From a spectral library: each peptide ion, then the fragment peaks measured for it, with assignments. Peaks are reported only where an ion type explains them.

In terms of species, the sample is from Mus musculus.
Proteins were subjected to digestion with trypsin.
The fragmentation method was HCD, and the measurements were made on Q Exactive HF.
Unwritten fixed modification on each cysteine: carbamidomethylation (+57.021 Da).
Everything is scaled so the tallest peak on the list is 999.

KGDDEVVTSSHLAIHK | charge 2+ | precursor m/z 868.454
```
129.102:463 [y1-H2O]
147.113:110 [y1]
251.149:134 [int HL]
266.162:558 [y2-H2O]
284.172:972 [y2]
301.151:294 [b3]
322.189:137 [int HLA]
397.256:266 [y3]
416.177:368 [b4]
468.294:141 [y4]
545.216:162 [b5]
581.383:112 [y5]
616.295:219 [a6]
634.815:174 [b12^2]
644.291:380 [b6]
670.329:586 [b13^2]
726.872:213 [b14^2]
743.357:467 [b7]
795.404:553 [b15^2]
804.411:481 [y15^2]
805.457:189 [y7]
844.404:167 [b8]
859.448:710 [parent-H2O^2]
892.498:333 [y8]
993.555:762 [y9]
1092.616:649 [y10]
1155.531:232 [b11]
1191.678:286 [y11]
1268.616:276 [b12]
1320.723:148 [y12]
1339.658:483 [b13]
1435.739:192 [y13]
1452.731:999 [b14]
1607.777:131 [y15]
```
Match confidence: 0.99

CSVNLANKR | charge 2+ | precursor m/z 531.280
```
84.081:291 [immonium K-NH3]
86.097:141 [immonium L/I]
112.087:66 [immonium R-NH3]
133.043:452 [a1]
175.119:418 [y1]
214.119:62 [int VN]
220.075:383 [a2]
230.060:286 [b2-H2O]
248.070:519 [b2]
319.146:53 [a3]
329.127:456 [b3-H2O]
347.138:198 [b3]
407.749:145 [y7^2]
417.254:175 [y3]
451.270:130 [y8^2]
461.187:61 [b4]
471.268:57 [y4-NH3]
488.294:586 [y4]
522.275:156 [parent-H2O^2]
522.769:202 [parent-NH3^2]
601.380:349 [y5]
698.396:239 [y6-NH3]
715.423:999 [y6]
797.466:118 [y7-NH3]
814.489:477 [y7]
884.496:62 [y8-NH3]
901.523:148 [y8]
```
Match confidence: 0.99

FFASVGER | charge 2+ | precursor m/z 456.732
```
72.081:112 [immonium V]
84.045:40 [immonium E-H2O]
102.055:31 [immonium E]
112.087:13 [immonium R-NH3]
120.081:999 [immonium F]
129.102:126 [int VG-CO]
157.096:18 [int VG]
158.092:17 [y1-NH3]
159.077:11 [int AS]
175.119:120 [y1]
187.071:12 [int GE]
191.118:31 [int FA-CO]
219.113:24 [int FA]
267.149:504 [a2]
295.144:158 [b2]
344.157:30 [y3-NH3]
361.183:70 [y3]
366.182:27 [b3]
443.226:12 [y4-NH3]
460.253:54 [y4]
547.284:178 [y5]
600.313:21 [y6-H2O]
618.321:432 [y6]
765.386:62 [y7]
```
Match confidence: 0.99

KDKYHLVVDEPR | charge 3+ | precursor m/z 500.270
```
110.072:229 [immonium H]
136.075:373 [immonium Y]
158.093:88 [y1-NH3]
175.119:497 [y1]
185.165:138 [int LV-CO]
213.158:110 [int LV]
255.144:112 [y2-NH3]
272.171:999 [y2]
301.129:108 [int YH]
328.163:101 [b5-NH3^2]
384.704:220 [b6-NH3^2]
393.219:201 [b6^2]
401.213:275 [y3]
434.243:107 [b7-NH3^2]
516.241:262 [y4]
615.310:868 [y5]
685.851:120 [y11^2]
686.358:137 [y11^2+i]
714.378:683 [y6]
827.466:257 [y7]
```
Match confidence: 0.99

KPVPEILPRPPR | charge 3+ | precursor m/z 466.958
```
101.107:36 [a1]
102.056:72 [immonium E]
112.087:22 [immonium R-NH3]
158.092:24 [y1-NH3]
169.133:198 [int PV-CO]
175.119:66 [y1]
197.128:82 [int PV]
199.107:92 [int PE-CO]
209.127:27 [b2-NH3]
226.154:42 [b2]
227.102:123 [int PE]
303.177:37 [y5-NH3^2]
307.212:59 [b3-H2O]
311.692:24 [y5^2]
325.222:28 [b3]
340.187:53 [int PEI]
358.887:27 [y9^3]
369.224:51 [y3]
416.262:38 [y7-NH3^2]
424.776:86 [y7^2]
489.297:27 [y8^2]
529.309:55 [y9-NH3^2]
537.824:999 [y9^2]
587.359:149 [y10^2]
605.352:72 [y5-NH3]
635.884:630 [y11^2]
1074.641:72 [y9]
```
Match confidence: 0.99